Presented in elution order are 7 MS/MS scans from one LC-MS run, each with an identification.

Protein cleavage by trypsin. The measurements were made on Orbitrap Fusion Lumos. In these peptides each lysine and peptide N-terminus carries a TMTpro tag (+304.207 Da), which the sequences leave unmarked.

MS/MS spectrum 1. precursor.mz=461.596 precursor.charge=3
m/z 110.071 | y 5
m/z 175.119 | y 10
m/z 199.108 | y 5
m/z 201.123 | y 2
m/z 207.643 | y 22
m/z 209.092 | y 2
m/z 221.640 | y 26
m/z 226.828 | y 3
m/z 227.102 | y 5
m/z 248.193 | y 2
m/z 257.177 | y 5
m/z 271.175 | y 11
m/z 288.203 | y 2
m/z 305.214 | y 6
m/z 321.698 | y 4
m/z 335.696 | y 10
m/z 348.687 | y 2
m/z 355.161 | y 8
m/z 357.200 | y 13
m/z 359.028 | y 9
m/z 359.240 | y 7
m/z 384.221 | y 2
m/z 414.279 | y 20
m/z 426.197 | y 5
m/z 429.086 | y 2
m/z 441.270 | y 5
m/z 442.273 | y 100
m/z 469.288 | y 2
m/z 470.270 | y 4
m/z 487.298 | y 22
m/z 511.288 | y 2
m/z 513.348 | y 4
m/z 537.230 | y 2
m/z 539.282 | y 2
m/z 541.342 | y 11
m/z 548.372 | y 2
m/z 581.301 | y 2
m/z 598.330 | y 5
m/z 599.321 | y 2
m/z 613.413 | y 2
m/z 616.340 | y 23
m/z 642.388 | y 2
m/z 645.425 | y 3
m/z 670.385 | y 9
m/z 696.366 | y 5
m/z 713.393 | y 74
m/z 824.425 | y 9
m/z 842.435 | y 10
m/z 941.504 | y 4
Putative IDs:
#1 HVEPEQALR, probability 99%
Bonds covered: 8 of 8
Neutral mass: 1381.766 Da
Peak identities: 175.119 [y(1)] | 288.203 [y(2)] | 359.240 [y(3)] | 487.298 [y(4)] | 616.340 [y(5)] | 713.393 [y(6)] | 357.200 [y(6)^2] | 842.435 [y(7)] | 941.504 [y(8)] | 442.273 [b(1)] | 221.640 [b(1)^2] | 541.342 [b(2)] | 271.175 [b(2)^2] | 670.385 [b(3)] | 335.696 [b(3)^2] | 384.221 [b(4)^2] | 469.288 [y(4)-H2O] | 470.270 [y(4)-NH3] | 598.330 [y(5)-H2O] | 696.366 [y(6)-NH3] | 348.687 [y(6)-NH3^2] | 824.425 [y(7)-H2O] | 539.282 [b(7)-H2O^2] | 414.279 [a(1)] | 513.348 [a(2)] | 642.388 [a(3)] | 199.108 [internal EP-CO] | 209.092 [internal EP-H2O] | 227.102 [internal EP] | 355.161 [internal PEQ] | 426.197 [internal PEQA] | 110.071 [imm. H] | 305.214 [whole tag]

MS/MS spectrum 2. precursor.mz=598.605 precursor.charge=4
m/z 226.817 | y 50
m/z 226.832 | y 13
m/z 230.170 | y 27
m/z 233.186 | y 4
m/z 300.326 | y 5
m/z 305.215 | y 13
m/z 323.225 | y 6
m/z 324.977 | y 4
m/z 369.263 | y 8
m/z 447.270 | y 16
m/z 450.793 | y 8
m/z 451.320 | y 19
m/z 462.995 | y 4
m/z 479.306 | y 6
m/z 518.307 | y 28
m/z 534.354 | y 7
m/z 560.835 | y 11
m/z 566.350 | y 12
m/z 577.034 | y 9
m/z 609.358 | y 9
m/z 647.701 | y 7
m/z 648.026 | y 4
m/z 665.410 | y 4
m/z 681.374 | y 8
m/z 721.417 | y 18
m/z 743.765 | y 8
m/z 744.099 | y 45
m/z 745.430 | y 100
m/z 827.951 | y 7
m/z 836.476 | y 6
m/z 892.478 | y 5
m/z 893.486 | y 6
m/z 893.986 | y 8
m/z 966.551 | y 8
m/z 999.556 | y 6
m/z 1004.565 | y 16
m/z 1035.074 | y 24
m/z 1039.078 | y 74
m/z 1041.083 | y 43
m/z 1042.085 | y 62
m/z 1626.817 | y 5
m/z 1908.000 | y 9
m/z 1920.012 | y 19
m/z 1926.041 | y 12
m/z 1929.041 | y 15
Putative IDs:
#1 KYGYTGKDDK, probability 90%
Bonds covered: 7 of 9
Neutral mass: 2390.391 Da
Peak identities: 451.320 [y(1)] | 566.350 [y(2)] | 681.374 [y(3)] | 827.951 [y(9)^2] | 369.263 [b(1)^2] | 450.793 [b(2)^2] | 479.306 [b(3)^2] | 560.835 [b(4)^2] | 609.358 [b(8)^3] | 647.701 [b(9)^3] | 305.215 [whole tag]

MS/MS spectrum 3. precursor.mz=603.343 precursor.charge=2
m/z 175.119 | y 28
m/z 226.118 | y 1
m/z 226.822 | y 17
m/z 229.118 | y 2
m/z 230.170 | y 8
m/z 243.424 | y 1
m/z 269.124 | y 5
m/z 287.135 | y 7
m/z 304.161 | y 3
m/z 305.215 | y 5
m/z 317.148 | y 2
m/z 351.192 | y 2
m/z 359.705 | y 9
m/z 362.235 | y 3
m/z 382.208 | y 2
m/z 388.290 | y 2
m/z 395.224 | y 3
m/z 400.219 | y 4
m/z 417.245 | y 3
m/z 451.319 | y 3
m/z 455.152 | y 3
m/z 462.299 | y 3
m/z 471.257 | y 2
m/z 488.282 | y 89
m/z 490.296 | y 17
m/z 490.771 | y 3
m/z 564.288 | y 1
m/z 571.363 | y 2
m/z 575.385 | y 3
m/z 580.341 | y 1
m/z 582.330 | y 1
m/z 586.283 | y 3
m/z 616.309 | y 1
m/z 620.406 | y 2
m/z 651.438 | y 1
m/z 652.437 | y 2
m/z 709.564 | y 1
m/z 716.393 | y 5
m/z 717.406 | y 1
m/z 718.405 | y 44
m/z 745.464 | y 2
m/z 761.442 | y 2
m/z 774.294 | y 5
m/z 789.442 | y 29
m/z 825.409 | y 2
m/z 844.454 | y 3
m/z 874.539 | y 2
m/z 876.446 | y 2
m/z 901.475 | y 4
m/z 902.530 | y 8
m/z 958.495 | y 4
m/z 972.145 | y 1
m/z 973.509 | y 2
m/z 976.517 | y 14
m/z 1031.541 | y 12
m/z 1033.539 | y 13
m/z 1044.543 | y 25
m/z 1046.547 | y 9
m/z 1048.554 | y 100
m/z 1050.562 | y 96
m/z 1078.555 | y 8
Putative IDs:
#1 GQIDALER, probability 99%
Bonds covered: 6 of 7
Neutral mass: 1204.671 Da
Peak identities: 175.119 [y(1)] | 304.161 [y(2)] | 417.245 [y(3)] | 488.282 [y(4)] | 716.393 [y(6)] | 844.454 [y(7)] | 362.235 [b(1)] | 490.296 [b(2)] | 718.405 [b(4)] | 789.442 [b(5)] | 902.530 [b(6)] | 287.135 [y(2)-NH3] | 400.219 [y(3)-NH3] | 471.257 [y(4)-NH3] | 586.283 [y(5)-NH3] | 462.299 [a(2)] | 575.385 [a(3)] | 761.442 [a(5)] | 305.215 [whole tag]

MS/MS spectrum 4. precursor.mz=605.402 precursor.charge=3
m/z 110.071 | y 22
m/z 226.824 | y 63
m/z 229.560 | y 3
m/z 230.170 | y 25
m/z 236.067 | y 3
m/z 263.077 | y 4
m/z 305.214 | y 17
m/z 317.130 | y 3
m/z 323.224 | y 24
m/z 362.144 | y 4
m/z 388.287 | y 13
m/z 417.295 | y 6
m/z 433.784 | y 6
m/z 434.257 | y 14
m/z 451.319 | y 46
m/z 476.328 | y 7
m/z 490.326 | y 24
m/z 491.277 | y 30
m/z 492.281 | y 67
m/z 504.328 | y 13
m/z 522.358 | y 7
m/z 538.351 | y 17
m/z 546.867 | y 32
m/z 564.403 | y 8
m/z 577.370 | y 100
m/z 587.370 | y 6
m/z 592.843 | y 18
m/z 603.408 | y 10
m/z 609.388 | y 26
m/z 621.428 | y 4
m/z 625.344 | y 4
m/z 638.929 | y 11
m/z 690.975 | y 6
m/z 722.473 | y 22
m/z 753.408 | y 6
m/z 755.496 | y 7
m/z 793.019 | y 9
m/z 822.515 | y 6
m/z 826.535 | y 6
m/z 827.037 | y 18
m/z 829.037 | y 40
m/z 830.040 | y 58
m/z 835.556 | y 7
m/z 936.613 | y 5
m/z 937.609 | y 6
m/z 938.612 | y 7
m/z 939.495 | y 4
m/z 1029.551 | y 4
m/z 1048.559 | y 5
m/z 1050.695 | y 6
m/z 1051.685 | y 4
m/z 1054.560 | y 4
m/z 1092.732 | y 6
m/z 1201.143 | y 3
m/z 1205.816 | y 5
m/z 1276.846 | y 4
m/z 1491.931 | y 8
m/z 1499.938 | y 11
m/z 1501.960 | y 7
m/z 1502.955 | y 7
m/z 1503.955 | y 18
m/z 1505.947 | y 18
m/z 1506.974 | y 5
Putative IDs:
#1 EKLIIASK, probability 99%
Bonds covered: 7 of 7
Neutral mass: 1813.184 Da
Peak identities: 451.319 [y(1)] | 538.351 [y(2)] | 609.388 [y(3)] | 722.473 [y(4)] | 835.556 [y(5)] | 690.975 [y(7)^2] | 434.257 [b(1)] | 433.784 [b(2)^2] | 490.326 [b(3)^2] | 1092.732 [b(4)] | 546.867 [b(4)^2] | 1205.816 [b(5)] | 603.408 [b(5)^2] | 1276.846 [b(6)] | 638.929 [b(6)^2] | 305.214 [whole tag]

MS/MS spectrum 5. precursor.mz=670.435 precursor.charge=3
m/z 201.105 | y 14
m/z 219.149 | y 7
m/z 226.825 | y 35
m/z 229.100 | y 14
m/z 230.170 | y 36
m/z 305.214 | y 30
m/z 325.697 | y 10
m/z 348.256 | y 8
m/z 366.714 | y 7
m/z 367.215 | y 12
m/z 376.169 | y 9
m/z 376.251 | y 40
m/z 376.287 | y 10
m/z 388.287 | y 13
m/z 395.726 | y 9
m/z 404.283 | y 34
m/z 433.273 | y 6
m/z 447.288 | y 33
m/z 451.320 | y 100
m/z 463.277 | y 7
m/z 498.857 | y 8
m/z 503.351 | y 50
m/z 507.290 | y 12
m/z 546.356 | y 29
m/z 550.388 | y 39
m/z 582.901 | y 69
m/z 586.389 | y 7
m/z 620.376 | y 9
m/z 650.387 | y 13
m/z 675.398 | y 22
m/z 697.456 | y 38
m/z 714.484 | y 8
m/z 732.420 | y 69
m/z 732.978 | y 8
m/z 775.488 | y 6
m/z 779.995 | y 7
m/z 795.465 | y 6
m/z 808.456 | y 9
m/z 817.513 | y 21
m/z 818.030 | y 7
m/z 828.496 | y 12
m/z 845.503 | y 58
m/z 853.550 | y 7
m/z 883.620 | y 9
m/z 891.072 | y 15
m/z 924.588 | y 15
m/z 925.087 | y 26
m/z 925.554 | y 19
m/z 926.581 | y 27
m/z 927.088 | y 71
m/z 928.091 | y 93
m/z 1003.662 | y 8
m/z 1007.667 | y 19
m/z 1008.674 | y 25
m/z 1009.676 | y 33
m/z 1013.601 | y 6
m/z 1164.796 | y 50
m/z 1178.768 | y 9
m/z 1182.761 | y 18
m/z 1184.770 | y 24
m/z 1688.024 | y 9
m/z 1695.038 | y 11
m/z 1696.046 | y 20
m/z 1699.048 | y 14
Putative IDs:
#1 AAVEGIPALKK, probability 99%
Bonds covered: 9 of 10
Neutral mass: 2008.283 Da
Peak identities: 451.320 [y(1)] | 883.620 [y(2)] | 498.857 [y(3)^2] | 1164.796 [y(5)] | 582.901 [y(5)^2] | 376.251 [b(1)] | 447.288 [b(2)] | 546.356 [b(3)] | 675.398 [b(4)] | 732.420 [b(5)] | 845.503 [b(6)] | 1013.601 [b(8)] | 779.995 [b(10)^2] | 348.256 [a(1)] | 817.513 [a(6)] | 714.484 [internal PALK] | 305.214 [whole tag]
Probably mixed in: VVM[Oxidation]TGPSKDNTPMFVK (4+, m/z 670.63): 503.351 [b(2)] | 550.388 [y(2)] | 650.387 [b(3)] | 697.456 [y(3)] | 808.456 [b(5)] | 828.496 [y(4)] | 925.554 [y(5)]

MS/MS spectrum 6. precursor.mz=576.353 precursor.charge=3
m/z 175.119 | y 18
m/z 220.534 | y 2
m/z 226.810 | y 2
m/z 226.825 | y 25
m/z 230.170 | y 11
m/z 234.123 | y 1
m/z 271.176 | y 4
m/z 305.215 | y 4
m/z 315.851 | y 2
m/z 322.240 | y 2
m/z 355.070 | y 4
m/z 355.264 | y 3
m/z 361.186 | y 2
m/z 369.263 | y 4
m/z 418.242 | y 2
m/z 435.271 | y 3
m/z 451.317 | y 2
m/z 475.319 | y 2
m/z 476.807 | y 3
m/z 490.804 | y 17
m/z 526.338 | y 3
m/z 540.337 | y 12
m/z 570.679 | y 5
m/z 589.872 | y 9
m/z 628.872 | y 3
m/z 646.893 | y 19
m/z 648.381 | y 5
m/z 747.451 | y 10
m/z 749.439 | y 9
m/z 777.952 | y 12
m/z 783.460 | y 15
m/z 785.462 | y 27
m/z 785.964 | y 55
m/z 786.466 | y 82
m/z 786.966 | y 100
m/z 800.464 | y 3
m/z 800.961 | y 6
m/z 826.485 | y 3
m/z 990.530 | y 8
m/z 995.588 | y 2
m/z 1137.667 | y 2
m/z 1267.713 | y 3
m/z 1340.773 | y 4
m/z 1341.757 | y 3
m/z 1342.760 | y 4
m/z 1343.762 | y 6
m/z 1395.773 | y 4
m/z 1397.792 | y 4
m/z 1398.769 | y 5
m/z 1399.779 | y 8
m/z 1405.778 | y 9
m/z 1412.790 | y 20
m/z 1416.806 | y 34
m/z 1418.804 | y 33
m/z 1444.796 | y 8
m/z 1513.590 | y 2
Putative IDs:
#1 KNEVVNFLR, probability 99%
Bonds covered: 6 of 8
Neutral mass: 1726.037 Da
Peak identities: 175.119 [y(1)] | 435.271 [y(3)] | 648.381 [y(5)] | 747.451 [y(6)] | 990.530 [y(8)] | 369.263 [b(1)^2] | 490.804 [b(3)^2] | 540.337 [b(4)^2] | 589.872 [b(5)^2] | 646.893 [b(6)^2] | 271.176 [y(2)-NH3] | 418.242 [y(3)-NH3] | 570.679 [parent-NH3^3] | 305.215 [whole tag]

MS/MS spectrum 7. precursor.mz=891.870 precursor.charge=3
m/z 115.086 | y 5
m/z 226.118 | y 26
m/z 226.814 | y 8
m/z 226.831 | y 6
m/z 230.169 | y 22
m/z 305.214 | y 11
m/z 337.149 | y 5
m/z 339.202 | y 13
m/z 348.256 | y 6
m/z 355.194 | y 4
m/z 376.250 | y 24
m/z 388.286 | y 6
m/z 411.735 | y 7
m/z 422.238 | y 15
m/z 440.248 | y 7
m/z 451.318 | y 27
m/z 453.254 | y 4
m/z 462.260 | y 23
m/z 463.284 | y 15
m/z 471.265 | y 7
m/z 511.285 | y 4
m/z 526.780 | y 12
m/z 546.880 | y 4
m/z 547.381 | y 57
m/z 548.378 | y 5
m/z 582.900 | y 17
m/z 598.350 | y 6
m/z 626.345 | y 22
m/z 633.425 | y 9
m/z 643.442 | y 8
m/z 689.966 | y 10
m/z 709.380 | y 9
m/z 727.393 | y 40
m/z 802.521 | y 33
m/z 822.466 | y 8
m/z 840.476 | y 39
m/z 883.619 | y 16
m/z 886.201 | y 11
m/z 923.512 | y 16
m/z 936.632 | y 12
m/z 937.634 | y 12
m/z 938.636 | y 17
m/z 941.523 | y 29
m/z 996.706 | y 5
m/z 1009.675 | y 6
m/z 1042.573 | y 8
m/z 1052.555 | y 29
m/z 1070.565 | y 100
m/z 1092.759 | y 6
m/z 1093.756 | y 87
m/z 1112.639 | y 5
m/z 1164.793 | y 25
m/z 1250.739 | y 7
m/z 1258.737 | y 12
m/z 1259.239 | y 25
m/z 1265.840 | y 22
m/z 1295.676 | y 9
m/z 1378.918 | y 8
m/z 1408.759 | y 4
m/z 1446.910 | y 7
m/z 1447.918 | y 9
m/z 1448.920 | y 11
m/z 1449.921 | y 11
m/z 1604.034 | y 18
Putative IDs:
#1 ASYTLTEPQLTAPLKK, probability 99%
Bonds covered: 14 of 15
Neutral mass: 2672.588 Da
Peak identities: 451.318 [y(1)] | 883.619 [y(2)] | 996.706 [y(3)] | 1093.756 [y(4)] | 547.381 [y(4)^2] | 1164.793 [y(5)] | 582.900 [y(5)^2] | 1265.840 [y(6)] | 633.425 [y(6)^2] | 1378.918 [y(7)] | 689.966 [y(7)^2] | 1604.034 [y(9)] | 802.521 [y(9)^2] | 376.250 [b(1)] | 463.284 [b(2)] | 626.345 [b(3)] | 727.393 [b(4)] | 840.476 [b(5)] | 941.523 [b(6)] | 1070.565 [b(7)] | 1295.676 [b(9)] | 1408.759 [b(10)] | 709.380 [b(4)-H2O] | 822.466 [b(5)-H2O] | 923.512 [b(6)-H2O] | 1052.555 [b(7)-H2O] | 348.256 [a(1)] | 598.350 [a(3)] | 1042.573 [a(7)] | 886.201 [parent-NH3^3] | 226.118 [internal PQ] | 339.202 [internal PQL] | 440.248 [internal PQLT] | 511.285 [internal PQLTA] | 643.442 [internal PLK] | 305.214 [whole tag]